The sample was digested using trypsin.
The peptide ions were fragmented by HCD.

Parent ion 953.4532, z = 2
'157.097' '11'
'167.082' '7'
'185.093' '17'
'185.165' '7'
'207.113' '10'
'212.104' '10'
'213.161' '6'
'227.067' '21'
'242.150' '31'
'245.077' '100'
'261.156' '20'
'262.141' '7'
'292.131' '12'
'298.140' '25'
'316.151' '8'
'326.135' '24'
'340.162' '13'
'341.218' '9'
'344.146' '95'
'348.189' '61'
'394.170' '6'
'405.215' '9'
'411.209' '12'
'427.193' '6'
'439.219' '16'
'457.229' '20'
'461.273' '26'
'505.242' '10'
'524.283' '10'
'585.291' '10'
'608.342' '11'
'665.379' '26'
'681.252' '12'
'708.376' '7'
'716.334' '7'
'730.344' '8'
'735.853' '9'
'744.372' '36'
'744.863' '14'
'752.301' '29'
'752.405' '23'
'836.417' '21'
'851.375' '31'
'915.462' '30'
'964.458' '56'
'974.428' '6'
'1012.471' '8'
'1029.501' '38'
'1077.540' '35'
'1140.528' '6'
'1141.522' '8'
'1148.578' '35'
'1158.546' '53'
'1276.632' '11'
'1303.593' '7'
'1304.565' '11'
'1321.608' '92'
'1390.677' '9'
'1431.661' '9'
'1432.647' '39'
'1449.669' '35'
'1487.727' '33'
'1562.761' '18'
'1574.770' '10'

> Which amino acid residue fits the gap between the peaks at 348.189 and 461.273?
The residue mass of leucine or isoleucine (L/I) is 113.084, which matches the gap of 113.084.

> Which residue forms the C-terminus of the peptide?
Residue: lysine (K).

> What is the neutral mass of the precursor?
Neutral mass: 1904.892 Da; formula: (m/z − 1.00728) × 2.

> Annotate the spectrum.
y2 261.156, y3 348.189, y4 461.273, y5 608.342, y8 915.462, y9 1029.501, y10 1158.546, y11 1321.608, y12 1449.669, y13 1562.761, b2 245.077, b3 344.146, b4 457.229, b5 585.291, y9-NH3 1012.471, y10-H2O 1140.528, y10-NH3 1141.522, y11-H2O 1303.593, y12-H2O 1431.661, y12-NH3 1432.647, y12-H2O^2 716.334, b2-H2O 227.067, b3-H2O 326.135, b4-H2O 439.219, b6-H2O 730.344, a3 316.151, internal VL-CO 185.165, internal VL 213.161, internal LQ 242.150, internal QY 292.131, internal VLQ 341.218, internal LQY 405.215

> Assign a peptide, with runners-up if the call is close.
EDVLQYENYSGFISNK
Certainty: 99%
Another precursor seems to contribute: FSPSPNQAIIVSC(cam)GWDK [z=2] - y2 262.141, y4 505.242, y6 752.301, y7 851.375, y8 964.458, y9 1077.540, y10 1148.578, y11 1276.632, y12 1390.677, y13 1487.727, y14 1574.770